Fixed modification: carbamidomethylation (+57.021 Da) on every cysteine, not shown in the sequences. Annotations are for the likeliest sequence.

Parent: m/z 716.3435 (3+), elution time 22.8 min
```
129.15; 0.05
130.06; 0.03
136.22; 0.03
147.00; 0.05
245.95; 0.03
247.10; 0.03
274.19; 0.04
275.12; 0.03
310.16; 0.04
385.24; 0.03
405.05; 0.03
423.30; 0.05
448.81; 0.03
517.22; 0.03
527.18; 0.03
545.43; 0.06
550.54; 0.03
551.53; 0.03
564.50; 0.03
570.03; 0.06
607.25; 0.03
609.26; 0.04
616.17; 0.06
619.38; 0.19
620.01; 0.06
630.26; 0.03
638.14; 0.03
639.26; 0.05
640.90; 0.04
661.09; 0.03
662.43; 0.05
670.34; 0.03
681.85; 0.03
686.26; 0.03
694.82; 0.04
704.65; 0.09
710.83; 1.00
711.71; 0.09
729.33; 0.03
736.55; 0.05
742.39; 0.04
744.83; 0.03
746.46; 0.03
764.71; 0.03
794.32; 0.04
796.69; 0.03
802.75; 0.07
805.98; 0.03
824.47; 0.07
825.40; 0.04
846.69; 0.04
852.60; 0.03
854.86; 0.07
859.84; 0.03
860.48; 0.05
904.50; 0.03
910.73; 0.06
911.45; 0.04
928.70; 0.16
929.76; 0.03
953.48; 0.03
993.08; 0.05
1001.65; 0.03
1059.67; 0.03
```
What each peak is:
619.38 → y16³⁺
928.70 → y16²⁺
824.47 → y7
545.43 → y9²⁺
639.26 → y5
423.30 → y3
825.40 → y7 isotope
310.16 → y2
274.19 → b2-H2O
136.22 → Y immonium
Likeliest peptide: QYHDDQVTAHKNATDLYK
Probability: 0.99
Lower-ranked matches: none
PTMs: none; Theoretical neutral mass: 2146.0079 Da; Intensity explained: 19%; Backbone bonds with an ion: 6 of 17; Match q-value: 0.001; Protein match: DUF305 domain-containing protein (BK022_13360, A0A1S1P4R1); Protein positions: 128-145; Measured neutral mass: 2146.009 Da; Order not shown by the fragments: Q1-Y2, H3-A9, H10-K11, N12-A13, T14-D15, Y17-K18

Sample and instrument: The sample under study is from Methylorubrum extorquens PA1. Conditions of this sample: strain: PA1; material: bacterial cells; setting: in planta (Arabidopsis thaliana phyllosphere). Proteins were proteolysed with trypsin. Precursors were fragmented using HCD; instrument: Orbitrap Fusion. Fragments were measured at unit resolution, so match them within 0.5 m/z.